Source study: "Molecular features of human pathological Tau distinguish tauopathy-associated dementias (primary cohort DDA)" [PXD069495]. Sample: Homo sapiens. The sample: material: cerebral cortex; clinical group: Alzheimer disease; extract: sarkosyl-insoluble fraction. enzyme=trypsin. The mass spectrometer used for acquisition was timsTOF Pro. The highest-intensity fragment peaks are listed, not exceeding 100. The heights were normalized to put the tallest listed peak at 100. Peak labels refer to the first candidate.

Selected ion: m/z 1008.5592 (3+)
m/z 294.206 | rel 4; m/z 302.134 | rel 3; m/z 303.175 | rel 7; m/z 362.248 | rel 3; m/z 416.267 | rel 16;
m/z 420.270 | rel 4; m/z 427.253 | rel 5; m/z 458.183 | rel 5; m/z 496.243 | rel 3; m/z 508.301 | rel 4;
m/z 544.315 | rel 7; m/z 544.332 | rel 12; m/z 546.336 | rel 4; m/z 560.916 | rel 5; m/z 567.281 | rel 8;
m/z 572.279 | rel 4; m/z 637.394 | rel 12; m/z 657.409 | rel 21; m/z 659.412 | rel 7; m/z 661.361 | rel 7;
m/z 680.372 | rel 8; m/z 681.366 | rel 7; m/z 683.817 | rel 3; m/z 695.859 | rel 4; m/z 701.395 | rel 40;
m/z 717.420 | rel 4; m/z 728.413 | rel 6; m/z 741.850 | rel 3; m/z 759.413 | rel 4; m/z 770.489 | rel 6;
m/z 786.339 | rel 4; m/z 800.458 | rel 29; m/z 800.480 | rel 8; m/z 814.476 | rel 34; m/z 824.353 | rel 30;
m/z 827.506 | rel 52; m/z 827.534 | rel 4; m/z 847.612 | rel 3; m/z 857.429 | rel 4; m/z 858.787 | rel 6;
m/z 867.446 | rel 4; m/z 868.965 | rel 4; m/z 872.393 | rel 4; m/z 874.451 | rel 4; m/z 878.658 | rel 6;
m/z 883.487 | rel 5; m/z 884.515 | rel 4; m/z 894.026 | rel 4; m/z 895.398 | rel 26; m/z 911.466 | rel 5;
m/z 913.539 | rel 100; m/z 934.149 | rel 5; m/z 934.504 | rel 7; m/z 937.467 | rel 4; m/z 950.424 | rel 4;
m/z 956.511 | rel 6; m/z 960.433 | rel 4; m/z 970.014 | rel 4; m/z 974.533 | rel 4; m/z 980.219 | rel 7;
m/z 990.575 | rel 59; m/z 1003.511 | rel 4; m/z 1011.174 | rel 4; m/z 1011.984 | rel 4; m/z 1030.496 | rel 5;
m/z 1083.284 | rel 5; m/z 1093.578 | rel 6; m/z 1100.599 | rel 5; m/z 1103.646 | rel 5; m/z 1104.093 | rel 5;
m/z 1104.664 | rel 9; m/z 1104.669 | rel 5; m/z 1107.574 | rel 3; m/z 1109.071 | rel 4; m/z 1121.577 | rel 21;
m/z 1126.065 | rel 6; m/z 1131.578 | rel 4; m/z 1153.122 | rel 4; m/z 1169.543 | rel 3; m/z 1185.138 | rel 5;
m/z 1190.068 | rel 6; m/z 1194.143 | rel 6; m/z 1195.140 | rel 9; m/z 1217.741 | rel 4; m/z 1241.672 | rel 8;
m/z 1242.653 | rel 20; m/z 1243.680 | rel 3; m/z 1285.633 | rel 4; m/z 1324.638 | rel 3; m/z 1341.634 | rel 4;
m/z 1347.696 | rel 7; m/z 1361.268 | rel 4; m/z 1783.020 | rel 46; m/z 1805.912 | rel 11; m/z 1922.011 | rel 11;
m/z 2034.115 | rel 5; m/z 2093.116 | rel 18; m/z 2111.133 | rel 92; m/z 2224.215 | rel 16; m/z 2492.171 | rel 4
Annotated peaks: 302.134 -> internal TAE; 303.175 -> y2; 416.267 -> y3; 427.253 -> internal EALL; 496.243 -> internal PPTAE; 544.315 -> y4; 567.281 -> internal PPTAEA; 637.394 -> b6; 657.409 -> y5; 770.489 -> y6; 800.458 -> b7; 827.506 -> y7; 883.487 -> y16-NH3²⁺; 913.539 -> b8; 970.014 -> y17-H2O²⁺; 990.575 -> y8; 1103.646 -> y9; 1104.093 -> y20-NH3²⁺; 1185.138 -> y21-H2O²⁺; 1194.143 -> y21²⁺; 1241.672 -> b11; 1783.020 -> y16; 2034.115 -> b19; 2093.116 -> y19-H2O; 2111.133 -> y19; 2224.215 -> y20
Top candidate: IVPVDIYIPGC(pam)PPTAEALLYGILQLQR
Confidence: 0.90
Mods: propionamide on C11 | Formula: C141H227N33O38S | Error: -0.3 ppm | Share of listed intensity explained: 51% | Cleavages seen: 12 of 26 | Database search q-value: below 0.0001 | Source protein: NADH dehydrogenase [ubiquinone] iron-sulfur protein 7, mitochondrial (NDUFS7, O75251) | Protein's organism: Homo sapiens | Measured neutral mass: 3022.656 Da | Order taken from the database: I1-I6, P9-C11, P12-L18, Q26-R27